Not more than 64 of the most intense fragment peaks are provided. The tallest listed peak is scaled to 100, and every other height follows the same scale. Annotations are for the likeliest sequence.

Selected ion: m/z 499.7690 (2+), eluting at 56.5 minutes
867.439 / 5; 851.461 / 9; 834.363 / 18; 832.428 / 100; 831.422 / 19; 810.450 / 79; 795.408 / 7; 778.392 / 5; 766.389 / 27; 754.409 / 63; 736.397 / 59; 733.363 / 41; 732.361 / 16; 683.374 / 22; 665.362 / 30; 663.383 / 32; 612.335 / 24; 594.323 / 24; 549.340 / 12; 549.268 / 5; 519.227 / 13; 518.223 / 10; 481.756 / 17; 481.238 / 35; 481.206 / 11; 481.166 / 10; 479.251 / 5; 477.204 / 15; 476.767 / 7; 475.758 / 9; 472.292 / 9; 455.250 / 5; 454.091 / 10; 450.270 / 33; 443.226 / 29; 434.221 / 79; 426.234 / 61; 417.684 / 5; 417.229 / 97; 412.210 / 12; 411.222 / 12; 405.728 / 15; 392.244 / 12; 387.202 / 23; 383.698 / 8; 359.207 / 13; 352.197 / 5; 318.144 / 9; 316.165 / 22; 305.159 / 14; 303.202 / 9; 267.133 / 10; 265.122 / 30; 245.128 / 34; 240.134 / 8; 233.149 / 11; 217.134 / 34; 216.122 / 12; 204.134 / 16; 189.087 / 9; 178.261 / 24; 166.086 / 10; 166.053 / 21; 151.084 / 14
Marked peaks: 233.149 y2 +TI, 612.335 y5 +IEH, 683.374 y6 +A, 754.409 y7 +A, 851.461 y8 +P, 426.234 y8++, 245.128 b2 +FP, 316.165 b3 +A, 387.202 b4 +A, 766.389 b7 +IEH, 383.698 b7++, 867.439 b8 +T, 434.221 b8++, 352.197 y3-H2O, 481.238 y4-H2O, 594.323 y5-H2O, 665.362 y6-H2O, 736.397 y7-H2O, 417.229 y8-H2O++, 217.134 a2, 359.207 a4, 240.134 internal PAA
Top hit: FPAAIEHTI [99%]
Mass error: +0.2 ppm
Cleavages seen: 6 of 8
Protein match: Ubiquitin-like modifier-activating enzyme 6 (UBA6, A0AVT1)
Location: 630-638
Species: Homo sapiens

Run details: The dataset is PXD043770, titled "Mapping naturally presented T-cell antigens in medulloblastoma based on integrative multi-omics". Biological source: Homo sapiens. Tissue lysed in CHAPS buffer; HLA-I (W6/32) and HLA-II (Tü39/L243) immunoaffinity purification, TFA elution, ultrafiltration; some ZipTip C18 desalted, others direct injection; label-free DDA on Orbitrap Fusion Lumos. Sample conditions: material: brain tumor tissue; clinical group: medulloblastoma; extract: HLA class I immunoprecipitation (W6/32). There was no protease digestion in this experiment. Fragmentation: CID; instrument: Orbitrap Fusion Lumos.